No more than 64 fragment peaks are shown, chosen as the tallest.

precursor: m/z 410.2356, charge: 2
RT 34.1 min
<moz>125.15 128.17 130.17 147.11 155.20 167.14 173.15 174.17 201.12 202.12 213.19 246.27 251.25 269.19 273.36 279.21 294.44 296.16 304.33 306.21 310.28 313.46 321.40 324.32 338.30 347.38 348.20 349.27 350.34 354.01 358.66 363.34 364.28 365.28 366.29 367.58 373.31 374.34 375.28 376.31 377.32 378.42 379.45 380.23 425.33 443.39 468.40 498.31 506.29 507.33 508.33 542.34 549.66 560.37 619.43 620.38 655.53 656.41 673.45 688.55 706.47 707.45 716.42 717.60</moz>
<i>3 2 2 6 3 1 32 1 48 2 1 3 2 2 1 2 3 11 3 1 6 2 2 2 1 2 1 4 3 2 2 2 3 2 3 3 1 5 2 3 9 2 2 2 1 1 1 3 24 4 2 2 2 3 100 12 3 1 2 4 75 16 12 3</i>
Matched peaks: y5 = 619.43; y6 = 706.47; b2 = 201.12; a2 = 173.15; y4 = 506.29; y6+i = 707.45; y5+i = 620.38; b3-H2O = 296.16; y3 = 377.32; y5^2 = 310.28; y1 = 147.11; y4+i = 507.33; y2 = 246.27; y3+i = 378.42
Candidates:
#1 ISIEMVK (prob. 99%)
PTMs: none
Elemental formula: C36H66N8O11S
Calculated monoisotopic mass: 818.4572 Da
Precursor error: -0.6 ppm
Bonds covered: 6 of 6
Protein: Uncharacterized protein YGR237C (YGR237C, P50089)
Protein positions: 455-461
Protein's organism: Saccharomyces cerevisiae
Precursor neutral mass: 818.457 Da
Residues the ladder does not order: none

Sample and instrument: The sample originates from Saccharomyces cerevisiae. Experimental condition: material: cells; medium: synthetic complete medium (SILAC light/heavy); time: early logarithmic phase. The protease used was trypsin. MS instrument: LTQ Orbitrap Velos | fragmentation: CID. MS2 resolution: low (0.5 m/z tolerance).